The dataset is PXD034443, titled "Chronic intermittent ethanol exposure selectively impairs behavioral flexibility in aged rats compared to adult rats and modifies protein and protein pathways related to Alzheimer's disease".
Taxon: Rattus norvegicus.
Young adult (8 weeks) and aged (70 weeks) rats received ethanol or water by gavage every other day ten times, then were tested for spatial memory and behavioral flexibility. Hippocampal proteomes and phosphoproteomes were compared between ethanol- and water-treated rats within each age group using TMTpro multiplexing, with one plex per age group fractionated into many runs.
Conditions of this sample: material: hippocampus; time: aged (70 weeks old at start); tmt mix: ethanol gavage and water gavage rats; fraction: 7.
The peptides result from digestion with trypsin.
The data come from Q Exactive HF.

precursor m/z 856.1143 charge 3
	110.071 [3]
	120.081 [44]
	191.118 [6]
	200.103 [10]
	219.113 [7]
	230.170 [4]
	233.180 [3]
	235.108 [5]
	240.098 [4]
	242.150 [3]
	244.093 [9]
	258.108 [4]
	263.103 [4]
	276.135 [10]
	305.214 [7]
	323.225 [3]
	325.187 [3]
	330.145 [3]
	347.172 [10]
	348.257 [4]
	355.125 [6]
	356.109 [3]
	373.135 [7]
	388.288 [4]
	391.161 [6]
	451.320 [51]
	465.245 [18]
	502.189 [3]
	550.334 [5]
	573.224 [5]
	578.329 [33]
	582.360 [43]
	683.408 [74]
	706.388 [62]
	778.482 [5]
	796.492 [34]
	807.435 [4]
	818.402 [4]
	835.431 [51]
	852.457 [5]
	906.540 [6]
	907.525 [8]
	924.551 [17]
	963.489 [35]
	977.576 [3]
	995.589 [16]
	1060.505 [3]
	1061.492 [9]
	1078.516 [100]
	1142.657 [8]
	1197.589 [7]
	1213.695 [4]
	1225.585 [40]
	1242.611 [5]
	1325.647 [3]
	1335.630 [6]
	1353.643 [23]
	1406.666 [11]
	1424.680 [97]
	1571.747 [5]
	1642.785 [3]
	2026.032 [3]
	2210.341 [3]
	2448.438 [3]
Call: [+304.2071]-C[+57.0215]IQEQDFQAFAQLTMK[+304.2071]
Probability: 99%
Mods: a TMTpro tag on the N-terminus, carbamidomethylation on C1 and a TMTpro tag on K16
Theoretical neutral mass: 2565.3217 Da
Intensity explained: 94%
Neutral mass: 2565.321 Da
Residues the ladder does not order: none
Ions assigned: F immonium (120.081); internal-AF-CO (191.118); internal-QA (200.103); internal-AF (219.113); internal-DF-CO (235.108); internal-QE-H2O (240.098); internal-IQ (242.150); internal-QD (244.093); internal-QE (258.108); internal-DF (263.103); internal-FQ (276.135); intact tag (305.214); internal-FQA (347.172); internal-EQD-H2O (355.125); internal-EQD (373.135); internal-QDF (391.161); y1+ (451.320); b1+ (465.245); a2+ (550.334); b2+ (578.329); y2+ (582.360); y3+ (683.408); b3+ (706.388); y4-H2O+ (778.482); y4+ (796.492); a4+ (807.435); b4-NH3+ (818.402); b4+ (835.431); y5-H2O+ (906.540); y5-NH3+ (907.525); y5+ (924.551); b5+ (963.489); y6-H2O+ (977.576); y6+ (995.589); b6-H2O+ (1060.505); b6-NH3+ (1061.492); b6+ (1078.516); y7+ (1142.657); a7+ (1197.589); y8+ (1213.695); b7+ (1225.585); a8+ (1325.647); b8-H2O+ (1335.630); b8+ (1353.643); b9-H2O+ (1406.666); b9+ (1424.680); b10+ (1571.747); b11+ (1642.785)